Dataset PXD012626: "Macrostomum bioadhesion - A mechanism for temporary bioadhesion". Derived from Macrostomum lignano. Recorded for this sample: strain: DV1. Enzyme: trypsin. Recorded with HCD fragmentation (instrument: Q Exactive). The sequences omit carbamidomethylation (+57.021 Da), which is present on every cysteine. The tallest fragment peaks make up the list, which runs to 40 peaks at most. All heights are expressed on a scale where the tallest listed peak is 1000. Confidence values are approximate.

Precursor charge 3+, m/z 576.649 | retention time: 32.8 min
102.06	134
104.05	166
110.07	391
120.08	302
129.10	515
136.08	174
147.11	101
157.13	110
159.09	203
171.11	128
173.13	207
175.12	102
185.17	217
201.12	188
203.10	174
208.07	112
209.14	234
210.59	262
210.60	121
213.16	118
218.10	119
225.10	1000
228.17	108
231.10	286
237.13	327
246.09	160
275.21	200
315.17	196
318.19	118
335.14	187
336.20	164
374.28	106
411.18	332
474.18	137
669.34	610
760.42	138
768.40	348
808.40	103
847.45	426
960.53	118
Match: HVVFGEVISGDDVVKK
Match confidence: very strong, 99%
Next best: none found
PTMs: none
Calculated mass: 1726.9254 Da
Matched intensity: 46%
Cleavages seen: 9 of 15
Order not shown by the fragments: H1-V2, F4-E6, G10-V13
Peak labels: 102.06 -> imm E, 110.07 -> imm H, 120.08 -> imm F, 129.10 -> y1-H2O+, 147.11 -> y1+, 209.14 -> a2+, 237.13 -> b2+, 275.21 -> y2+, 318.19 -> b3-H2O+, 336.20 -> b3+, 374.28 -> y3+, 669.34 -> b6+, 760.42 -> y7+, 768.40 -> b7+, 847.45 -> y8+, 960.53 -> y9+